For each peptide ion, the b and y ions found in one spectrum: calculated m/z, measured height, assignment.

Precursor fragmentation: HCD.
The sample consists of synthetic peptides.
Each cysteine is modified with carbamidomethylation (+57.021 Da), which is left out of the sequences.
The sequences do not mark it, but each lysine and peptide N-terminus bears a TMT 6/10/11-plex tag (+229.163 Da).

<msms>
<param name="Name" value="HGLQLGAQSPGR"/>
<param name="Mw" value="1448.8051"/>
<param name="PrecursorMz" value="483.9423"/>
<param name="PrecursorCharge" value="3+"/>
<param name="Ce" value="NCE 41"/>
<mz_array>165.100 175.119 184.118 212.629 232.140 329.193 333.200 367.229 389.742 416.225 418.253 424.251 537.335 544.284 615.321 665.393 672.342 778.477 785.426 835.499 906.536 913.485</mz_array>
<intensity_array>6 21 21 17 5 33 31 40 2 35 3 100 95 19 20 37 70 2 23 4 1 2</intensity_array>
<annotation>"y3++" "y1+" "b1++" "b2++" "y2+" "y3+" "b4++" "b1+" "b5++" "y4+" "b6++" "b2+" "b3+" "y5+" "y6+" "b4+" "y7+" "b5+" "y8+" "b6+" "b7+" "y9+"</annotation>
</msms>

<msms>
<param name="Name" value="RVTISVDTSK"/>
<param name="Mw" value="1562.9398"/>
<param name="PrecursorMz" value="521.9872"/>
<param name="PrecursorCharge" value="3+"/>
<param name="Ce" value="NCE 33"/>
<mz_array>193.639 282.681 293.697 350.239 376.276 386.271 393.755 443.290 463.308 500.803 551.327 564.355 586.387 594.843 679.382 699.471 778.451 786.503 865.483 885.572 1000.599</mz_array>
<intensity_array>2 2 4 4 15 2 22 13 35 100 13 55 1 4 34 3 5 7 5 2 4</intensity_array>
<annotation>"b1++" "y3++" "b3++" "b4++" "y1+" "b1+" "b5++" "b6++" "y2+" "b7++" "b8++" "y3+" "b3+" "b9++" "y4+" "b4+" "y5+" "b5+" "y6+" "b6+" "b7+"</annotation>
</msms>

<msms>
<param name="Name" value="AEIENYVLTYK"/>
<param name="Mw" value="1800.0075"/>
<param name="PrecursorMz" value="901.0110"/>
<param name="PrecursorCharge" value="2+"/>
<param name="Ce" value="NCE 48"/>
<mz_array>301.207 376.276 430.250 539.339 543.334 640.387 672.377 753.471 786.419 852.539 949.483 1048.551 1161.635</mz_array>
<intensity_array>45 24 100 14 23 9 34 6 40 2 13 4 1</intensity_array>
<annotation>"b1+" "y1+" "b2+" "y2+" "b3+" "y3+" "b4+" "y4+" "b5+" "y5+" "b6+" "b7+" "b8+"</annotation>
</msms>

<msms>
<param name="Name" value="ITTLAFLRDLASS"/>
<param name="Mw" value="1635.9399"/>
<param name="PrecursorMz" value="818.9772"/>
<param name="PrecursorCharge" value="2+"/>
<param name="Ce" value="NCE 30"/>
<mz_array>106.050 193.082 264.119 343.254 444.302 545.350 573.366 630.879 648.331 658.434 687.421 722.940 729.471 761.415 766.456 876.539 908.484 979.521 989.623 1092.605 1193.652 1294.700</mz_array>
<intensity_array>1 9 3 100 29 21 31 77 8 29 32 64 38 11 74 32 13 26 10 13 15 49</intensity_array>
<annotation>"y1+" "y2+" "y3+" "b1+" "b2+" "b3+" "b8++" "b9++" "y6+" "b4+" "b10++" "b11++" "b5+" "y7+" "b12++" "b6+" "y8+" "y9+" "b7+" "y10+" "y11+" "y12+"</annotation>
</msms>

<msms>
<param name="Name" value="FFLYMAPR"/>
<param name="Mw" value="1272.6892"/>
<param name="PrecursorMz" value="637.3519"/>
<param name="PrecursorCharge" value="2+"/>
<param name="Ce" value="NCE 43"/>
<mz_array>175.119 272.172 343.209 377.239 474.249 524.307 637.391 750.397 800.454 897.465 931.495 1002.532</mz_array>
<intensity_array>33 32 10 40 12 61 100 12 71 18 19 4</intensity_array>
<annotation>"y1+" "y2+" "y3+" "b1+" "y4+" "b2+" "b3+" "y6+" "b4+" "y7+" "b5+" "b6+"</annotation>
</msms>

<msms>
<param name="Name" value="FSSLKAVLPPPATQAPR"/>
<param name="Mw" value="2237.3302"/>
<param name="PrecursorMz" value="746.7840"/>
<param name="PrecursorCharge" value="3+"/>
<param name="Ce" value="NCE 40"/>
<mz_array>175.119 272.172 343.209 370.706 377.239 419.233 464.271 467.759 471.267 511.326 546.845 551.303 572.315 596.379 643.352 652.921 664.387 701.447 740.405 787.983 837.458 844.525 931.557 934.510 1021.645 1032.617 1047.595 1092.682 1146.663 1191.750 1217.700 1304.834</mz_array>
<intensity_array>12 9 4 5 11 15 8 4 2 38 77 11 4 73 4 44 10 4 23 2 31 1 2 100 8 2 24 11 11 9 13 5</intensity_array>
<annotation>"y1+" "y2+" "y3+" "y7++" "b1+" "y8++" "b2+" "y9++" "y4+" "b5++" "b6++" "b3+" "y5+" "b7++" "y6+" "b8++" "b4+" "b9++" "y7+" "y13++" "y8+" "y14++" "y16++" "y9+" "b5+" "b16++" "y10+" "b6+" "y11+" "b7+" "y12+" "b8+"</annotation>
</msms>

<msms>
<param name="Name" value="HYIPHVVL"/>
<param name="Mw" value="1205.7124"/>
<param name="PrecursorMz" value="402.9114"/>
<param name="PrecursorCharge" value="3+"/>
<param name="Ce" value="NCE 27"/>
<mz_array>132.102 184.118 231.170 265.650 322.192 367.229 370.718 439.248 488.782 530.292 538.316 564.350 643.377 740.429 877.488</mz_array>
<intensity_array>6 2 9 3 6 14 8 100 18 15 3 8 35 1 1</intensity_array>
<annotation>"y1+" "b1++" "y2+" "b2++" "b3++" "b1+" "b4++" "b5++" "b6++" "b2+" "b7++" "y5+" "b3+" "b4+" "b5+"</annotation>
</msms>

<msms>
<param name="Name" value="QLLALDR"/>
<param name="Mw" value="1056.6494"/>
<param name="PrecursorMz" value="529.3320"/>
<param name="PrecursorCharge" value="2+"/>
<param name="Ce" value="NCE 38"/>
<mz_array>175.119 290.146 358.229 403.230 471.313 474.267 584.397 587.351 655.434 700.435 768.518 883.545</mz_array>
<intensity_array>100 3 34 3 33 6 31 9 37 14 7 23</intensity_array>
<annotation>"y1+" "y2+" "b1+" "y3+" "b2+" "y4+" "b3+" "y5+" "b4+" "y6+" "b5+" "b6+"</annotation>
</msms>

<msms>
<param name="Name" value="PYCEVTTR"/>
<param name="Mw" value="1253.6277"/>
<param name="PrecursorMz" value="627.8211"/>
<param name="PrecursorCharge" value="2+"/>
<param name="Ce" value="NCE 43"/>
<mz_array>175.119 276.167 377.214 476.283 490.286 605.325 650.317 765.356 779.360 878.428 928.419 979.476</mz_array>
<intensity_array>100 12 11 22 27 6 31 10 71 19 11 5</intensity_array>
<annotation>"y1+" "y2+" "y3+" "y4+" "b2+" "y5+" "b3+" "y6+" "b4+" "b5+" "y7+" "b6+"</annotation>
</msms>

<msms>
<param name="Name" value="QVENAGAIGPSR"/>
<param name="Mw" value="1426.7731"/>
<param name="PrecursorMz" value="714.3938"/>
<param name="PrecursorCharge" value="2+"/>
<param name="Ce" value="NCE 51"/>
<mz_array>175.119 262.151 358.229 359.204 416.225 457.297 529.309 586.340 600.346 657.368 700.383 728.405 771.420 828.441 842.448 899.478 971.490 1070.559</mz_array>
<intensity_array>41 3 100 7 18 34 7 34 3 6 42 5 18 31 6 7 3 2</intensity_array>
<annotation>"y1+" "y2+" "b1+" "y3+" "y4+" "b2+" "y5+" "b3+" "y6+" "y7+" "b4+" "y8+" "b5+" "b6+" "y9+" "b7+" "y10+" "y11+"</annotation>
</msms>

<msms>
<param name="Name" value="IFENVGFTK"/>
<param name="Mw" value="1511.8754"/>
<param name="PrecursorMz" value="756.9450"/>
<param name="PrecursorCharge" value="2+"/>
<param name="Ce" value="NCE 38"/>
<mz_array>343.254 376.276 477.323 490.323 619.365 624.392 681.413 733.408 780.482 832.477 889.498 894.525 1023.567 1036.567 1137.614 1170.636</mz_array>
<intensity_array>96 75 49 38 53 25 100 68 27 37 27 34 21 15 9 48</intensity_array>
<annotation>"b1+" "y1+" "y2+" "b2+" "b3+" "y3+" "y4+" "b4+" "y5+" "b5+" "b6+" "y6+" "y7+" "b7+" "b8+" "y8+"</annotation>
</msms>

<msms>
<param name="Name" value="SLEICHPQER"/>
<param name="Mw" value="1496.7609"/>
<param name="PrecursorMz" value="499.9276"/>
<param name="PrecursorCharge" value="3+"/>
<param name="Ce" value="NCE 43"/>
<mz_array>175.119 265.140 304.162 317.202 333.670 430.286 432.220 470.227 529.273 559.329 666.332 672.413 826.362 832.444 939.447</mz_array>
<intensity_array>24 4 7 18 2 28 11 1 78 100 11 26 7 8 2</intensity_array>
<annotation>"y1+" "y4++" "y2+" "b1+" "y5++" "b2+" "y3+" "y7++" "y4+" "b3+" "y5+" "b4+" "y6+" "b5+" "y7+"</annotation>
</msms>

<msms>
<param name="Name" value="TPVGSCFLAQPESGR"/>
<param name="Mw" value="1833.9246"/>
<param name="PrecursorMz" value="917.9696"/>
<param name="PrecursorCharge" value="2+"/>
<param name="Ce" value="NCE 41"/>
<mz_array>175.119 232.140 319.172 331.218 527.339 545.268 584.361 671.393 673.326 744.363 831.423 857.448 978.492 1004.516 1091.576 1162.613 1164.547 1251.579 1308.600 1407.669 1504.721</mz_array>
<intensity_array>30 8 48 100 18 57 5 9 14 30 27 16 21 16 16 12 13 12 36 14 73</intensity_array>
<annotation>"y1+" "y2+" "y3+" "b1+" "b3+" "y5+" "b4+" "b5+" "y6+" "y7+" "b6+" "y8+" "b7+" "y9+" "b8+" "b9+" "y10+" "y11+" "y12+" "y13+" "y14+"</annotation>
</msms>